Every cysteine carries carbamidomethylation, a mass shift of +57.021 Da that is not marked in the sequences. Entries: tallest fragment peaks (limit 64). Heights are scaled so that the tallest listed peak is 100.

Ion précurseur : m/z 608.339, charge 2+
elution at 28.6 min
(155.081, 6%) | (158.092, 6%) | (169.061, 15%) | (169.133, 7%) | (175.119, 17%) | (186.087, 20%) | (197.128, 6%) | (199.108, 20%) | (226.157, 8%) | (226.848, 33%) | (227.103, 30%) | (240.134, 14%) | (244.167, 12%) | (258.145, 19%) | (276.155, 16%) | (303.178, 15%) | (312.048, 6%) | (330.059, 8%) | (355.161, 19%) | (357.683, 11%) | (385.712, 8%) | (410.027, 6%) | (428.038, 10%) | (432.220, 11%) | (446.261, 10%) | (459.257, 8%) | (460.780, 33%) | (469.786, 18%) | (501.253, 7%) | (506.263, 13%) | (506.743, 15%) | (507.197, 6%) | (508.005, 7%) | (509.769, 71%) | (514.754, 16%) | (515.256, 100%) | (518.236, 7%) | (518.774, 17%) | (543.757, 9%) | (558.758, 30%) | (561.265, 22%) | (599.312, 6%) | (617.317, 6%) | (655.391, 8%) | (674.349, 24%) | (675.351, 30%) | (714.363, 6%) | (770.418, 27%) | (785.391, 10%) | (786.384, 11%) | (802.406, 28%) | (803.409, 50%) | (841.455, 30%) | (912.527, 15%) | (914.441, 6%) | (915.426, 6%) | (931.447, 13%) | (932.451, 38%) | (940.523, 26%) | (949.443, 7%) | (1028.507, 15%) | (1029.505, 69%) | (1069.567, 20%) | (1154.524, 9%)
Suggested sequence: ARVTVQDAVEK
Confidence: 90%
Bond coverage: 5 of 10; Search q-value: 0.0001; Source protein: DNA-directed RNA polymerase subunit omega (rpoZ, P0A802); Position in protein: 2-12; Protein's organism: Escherichia coli; Residues the ladder does not order: A1-Q6
Ions assigned: 276.155 = y2 | 446.261 = y4 | 655.391 = b6 | 770.418 = b7 | 385.712 = b7++ | 841.455 = b8 | 940.523 = b9 | 1069.567 = b10 | 258.145 = y2-H2O | 912.527 = a9
Probable co-eluting peptide: ANPEQLEEQR/2 at m/z 607.29, with 175.119 = y1 | 186.087 = b2 | 303.178 = y2 | 432.220 = y3 | 561.265 = y4 | 674.349 = y5 | 802.406 = y6 | 931.447 = y7 | 1028.507 = y8

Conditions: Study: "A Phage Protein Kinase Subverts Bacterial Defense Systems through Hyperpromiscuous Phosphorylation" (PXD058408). The material is from Escherichia coli. Recorded for this sample: material: cells. Digestion was done with trypsin. Fragmentation: HCD.